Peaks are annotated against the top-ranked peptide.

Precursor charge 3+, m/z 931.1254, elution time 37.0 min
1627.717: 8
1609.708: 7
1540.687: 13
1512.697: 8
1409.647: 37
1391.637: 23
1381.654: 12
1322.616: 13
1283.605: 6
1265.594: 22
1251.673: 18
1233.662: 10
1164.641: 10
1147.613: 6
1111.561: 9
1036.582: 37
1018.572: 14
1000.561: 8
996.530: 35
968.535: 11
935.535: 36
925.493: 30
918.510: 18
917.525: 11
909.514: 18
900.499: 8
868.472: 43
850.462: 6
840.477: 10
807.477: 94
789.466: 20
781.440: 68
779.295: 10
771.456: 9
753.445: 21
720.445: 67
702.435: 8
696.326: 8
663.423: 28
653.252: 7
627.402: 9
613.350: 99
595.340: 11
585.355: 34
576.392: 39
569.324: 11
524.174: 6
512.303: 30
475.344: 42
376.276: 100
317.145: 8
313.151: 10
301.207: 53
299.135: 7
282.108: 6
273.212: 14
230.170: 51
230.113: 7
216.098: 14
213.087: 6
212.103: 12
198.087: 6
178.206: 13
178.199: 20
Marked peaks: 376.276 = y1; 613.350 = b4; 807.477 = y6; 781.440 = b6; 720.445 = y5; 301.207 = b1; 230.170 = tag ion; 868.472 = b7; 475.344 = y2; 576.392 = y3; 1036.582 = y8; 1409.647 = b14; 935.535 = y7; 996.530 = b9; 585.355 = a4; 512.303 = b3; 925.493 = b8; 663.423 = y4; 1391.637 = b14-H2O; 1265.594 = b12; 753.445 = a6; 789.466 = y6-H2O; 1251.673 = y10; 918.510 = y7-NH3; 273.212 = a1; 216.098 = int NT; 1018.572 = y8-H2O; 1322.616 = b13; 1540.687 = b15; 212.103 = int PN; 1381.654 = a14; 968.535 = a9; 917.525 = y7-H2O; 595.340 = b4-H2O; 1164.641 = y9; 1233.662 = y10-H2O; 313.151 = int PNT; 840.477 = a7; 317.145 = int SQT; 1512.697 = a15; 702.435 = y5-H2O; 1627.717 = b16; 230.113 = int QT; 1609.708 = b16-H2O; 299.135 = int SQT-H2O; 850.462 = b7-H2O; 1147.613 = y9-NH3; 198.087 = int NT-H2O
Top hit: (+229.16)-APNTPASGAN(-17.03)GDGSMSQTQSGSTVK(+229.16) (prob. 0.70)
Precursor neutral mass: 2790.354 Da

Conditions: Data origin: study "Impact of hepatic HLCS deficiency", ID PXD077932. The sample originates from Mus musculus. Sample details: run type: fraction series; material: liver; genotype: Hlcs floxed; time: 24 h fasted; tmt mix: eGFP-injected control and iCre-injected Hlcs liver knockout; fraction: 17. Digestion of the proteins employed trypsin. Note that the data were acquired on Orbitrap Fusion Lumos with HCD fragmentation.